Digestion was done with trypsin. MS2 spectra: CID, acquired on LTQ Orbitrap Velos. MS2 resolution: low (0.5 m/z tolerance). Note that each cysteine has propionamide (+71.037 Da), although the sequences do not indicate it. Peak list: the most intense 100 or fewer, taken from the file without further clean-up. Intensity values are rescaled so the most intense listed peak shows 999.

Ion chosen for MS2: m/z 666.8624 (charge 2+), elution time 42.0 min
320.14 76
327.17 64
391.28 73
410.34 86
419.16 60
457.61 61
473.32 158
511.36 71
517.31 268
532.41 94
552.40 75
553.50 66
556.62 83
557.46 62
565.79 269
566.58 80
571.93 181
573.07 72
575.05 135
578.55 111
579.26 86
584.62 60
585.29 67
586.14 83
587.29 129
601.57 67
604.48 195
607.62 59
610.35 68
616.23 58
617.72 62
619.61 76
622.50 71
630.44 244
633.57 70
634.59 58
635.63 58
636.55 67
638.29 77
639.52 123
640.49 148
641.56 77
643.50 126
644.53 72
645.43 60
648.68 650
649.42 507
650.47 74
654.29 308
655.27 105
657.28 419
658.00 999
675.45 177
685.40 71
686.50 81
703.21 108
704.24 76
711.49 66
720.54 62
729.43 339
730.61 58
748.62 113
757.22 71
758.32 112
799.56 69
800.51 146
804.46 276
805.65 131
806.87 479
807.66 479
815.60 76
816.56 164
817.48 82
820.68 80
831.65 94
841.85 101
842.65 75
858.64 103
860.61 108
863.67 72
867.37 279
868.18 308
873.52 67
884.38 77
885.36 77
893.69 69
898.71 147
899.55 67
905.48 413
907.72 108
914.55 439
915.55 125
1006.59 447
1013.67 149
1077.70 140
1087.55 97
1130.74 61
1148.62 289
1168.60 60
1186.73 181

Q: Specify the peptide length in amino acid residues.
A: Residue count: 13.

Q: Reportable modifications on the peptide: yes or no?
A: No, there is none to report.

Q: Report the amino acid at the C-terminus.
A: That is lysine (K).

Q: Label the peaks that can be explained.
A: 473.32 y4, 604.48 y5, 675.45 y6, 804.46 y7, 905.48 y8, 1006.59 y9, 1077.70 y10, 1148.62 y11, 575.05 y11^2, 610.35 y12^2, 327.17 b4, 729.43 b8, 1087.55 b11, 1186.73 b12, 410.34 b5-H2O, 511.36 b6-H2O, 711.49 b8-H2O, 1168.60 b12-H2O, 658.00 p-H2O^2, 730.61 b8+i, 805.65 y7+i

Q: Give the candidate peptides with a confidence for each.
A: IAAATTEAMNLVK
Assignment confidence: very strong
Alternatives: none